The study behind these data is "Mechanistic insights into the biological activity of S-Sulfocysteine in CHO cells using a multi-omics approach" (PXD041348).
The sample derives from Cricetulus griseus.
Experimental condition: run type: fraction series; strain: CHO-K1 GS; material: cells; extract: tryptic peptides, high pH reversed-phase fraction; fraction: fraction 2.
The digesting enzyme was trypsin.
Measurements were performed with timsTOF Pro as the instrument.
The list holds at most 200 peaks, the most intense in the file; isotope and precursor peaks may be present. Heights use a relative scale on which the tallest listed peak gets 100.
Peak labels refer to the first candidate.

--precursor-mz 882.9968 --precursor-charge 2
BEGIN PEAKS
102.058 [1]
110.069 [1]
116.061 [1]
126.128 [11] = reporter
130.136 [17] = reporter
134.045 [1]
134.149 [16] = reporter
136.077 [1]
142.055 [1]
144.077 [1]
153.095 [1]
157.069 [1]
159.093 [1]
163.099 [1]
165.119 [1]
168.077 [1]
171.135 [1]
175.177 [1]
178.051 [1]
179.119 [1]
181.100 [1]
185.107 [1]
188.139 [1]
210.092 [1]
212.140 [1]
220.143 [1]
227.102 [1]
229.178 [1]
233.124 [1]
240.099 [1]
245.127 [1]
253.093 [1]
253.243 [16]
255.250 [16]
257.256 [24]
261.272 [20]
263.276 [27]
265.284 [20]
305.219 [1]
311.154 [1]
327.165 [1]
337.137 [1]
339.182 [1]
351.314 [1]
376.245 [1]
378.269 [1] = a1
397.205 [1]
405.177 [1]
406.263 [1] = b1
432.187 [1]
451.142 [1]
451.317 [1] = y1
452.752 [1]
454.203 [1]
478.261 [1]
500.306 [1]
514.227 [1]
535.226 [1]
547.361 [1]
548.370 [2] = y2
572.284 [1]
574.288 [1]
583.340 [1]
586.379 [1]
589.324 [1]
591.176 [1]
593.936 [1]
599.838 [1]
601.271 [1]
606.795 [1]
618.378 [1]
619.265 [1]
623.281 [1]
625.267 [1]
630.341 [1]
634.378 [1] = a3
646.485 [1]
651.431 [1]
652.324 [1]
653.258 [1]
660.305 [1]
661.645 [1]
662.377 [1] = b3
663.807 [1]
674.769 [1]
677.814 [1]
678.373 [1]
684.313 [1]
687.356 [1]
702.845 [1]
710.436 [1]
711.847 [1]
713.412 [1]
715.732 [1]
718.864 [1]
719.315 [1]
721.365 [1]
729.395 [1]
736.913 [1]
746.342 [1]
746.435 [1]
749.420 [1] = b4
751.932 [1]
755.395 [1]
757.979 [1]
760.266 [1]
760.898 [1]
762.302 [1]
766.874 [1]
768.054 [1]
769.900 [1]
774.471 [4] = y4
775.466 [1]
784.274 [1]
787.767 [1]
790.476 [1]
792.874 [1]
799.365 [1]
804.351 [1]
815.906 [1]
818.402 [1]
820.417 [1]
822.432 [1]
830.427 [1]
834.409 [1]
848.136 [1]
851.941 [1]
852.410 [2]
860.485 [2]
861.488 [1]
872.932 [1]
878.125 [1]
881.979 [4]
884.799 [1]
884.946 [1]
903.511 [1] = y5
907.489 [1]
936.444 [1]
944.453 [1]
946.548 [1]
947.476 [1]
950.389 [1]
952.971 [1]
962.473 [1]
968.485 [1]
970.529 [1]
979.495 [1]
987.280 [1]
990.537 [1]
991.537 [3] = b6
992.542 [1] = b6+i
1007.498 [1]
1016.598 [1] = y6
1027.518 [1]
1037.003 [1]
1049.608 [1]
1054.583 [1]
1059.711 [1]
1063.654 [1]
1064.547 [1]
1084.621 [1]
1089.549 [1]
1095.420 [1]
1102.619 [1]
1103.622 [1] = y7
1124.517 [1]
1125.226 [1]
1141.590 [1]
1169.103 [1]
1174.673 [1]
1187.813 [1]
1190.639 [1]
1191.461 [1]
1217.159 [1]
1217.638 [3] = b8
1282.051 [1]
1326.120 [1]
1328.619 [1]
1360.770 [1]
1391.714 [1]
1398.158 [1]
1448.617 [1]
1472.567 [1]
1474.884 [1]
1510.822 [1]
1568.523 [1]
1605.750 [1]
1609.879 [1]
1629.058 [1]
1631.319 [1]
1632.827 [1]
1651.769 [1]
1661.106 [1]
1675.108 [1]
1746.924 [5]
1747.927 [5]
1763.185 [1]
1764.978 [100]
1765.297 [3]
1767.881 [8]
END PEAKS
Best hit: (+304.21)-TQQSLEPEPK(+304.21)
Assignment confidence: good, 90%
Elemental formula: C65[13C]14H131N15[15N]4O25
Mass error: -7.0 ppm
Share of listed intensity explained: 16%
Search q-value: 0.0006
Measured neutral mass: 1763.979 Da